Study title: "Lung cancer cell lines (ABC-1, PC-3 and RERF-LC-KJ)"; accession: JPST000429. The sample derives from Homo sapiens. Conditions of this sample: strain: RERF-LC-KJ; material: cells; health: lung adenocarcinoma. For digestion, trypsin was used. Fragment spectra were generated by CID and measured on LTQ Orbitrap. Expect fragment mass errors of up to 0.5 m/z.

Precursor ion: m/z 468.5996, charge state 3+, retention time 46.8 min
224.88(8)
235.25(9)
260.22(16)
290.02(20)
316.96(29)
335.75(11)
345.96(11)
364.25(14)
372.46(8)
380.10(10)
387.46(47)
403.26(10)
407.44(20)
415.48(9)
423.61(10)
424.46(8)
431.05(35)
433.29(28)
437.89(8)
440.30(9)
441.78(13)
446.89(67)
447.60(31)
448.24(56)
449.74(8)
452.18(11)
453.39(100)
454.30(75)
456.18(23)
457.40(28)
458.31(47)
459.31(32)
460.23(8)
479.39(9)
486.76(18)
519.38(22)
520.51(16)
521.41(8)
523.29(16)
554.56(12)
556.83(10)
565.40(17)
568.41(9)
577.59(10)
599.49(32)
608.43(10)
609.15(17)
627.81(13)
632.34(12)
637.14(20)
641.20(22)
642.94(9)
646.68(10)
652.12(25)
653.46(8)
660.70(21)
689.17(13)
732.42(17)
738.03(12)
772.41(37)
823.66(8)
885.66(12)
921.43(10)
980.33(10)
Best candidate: TSNKPLMIIHHL
Reliability: firm, 98%
Alternatives: nothing close
Calculated mass: 1402.7755 Da
Bonds covered: 8 of 11
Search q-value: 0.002
Source protein: Anterior gradient protein 2 homolog (AGR2, O95994)
Stretches of unproven order: N3-K4, P5-L6, I9-H10
Peaks accounted for:
772.41: b7
431.05: b4
652.12: y11++
641.20: b6
519.38: y4
637.14: b11++
260.22: y4++
632.34: y5
608.43: y10++
568.41: b10++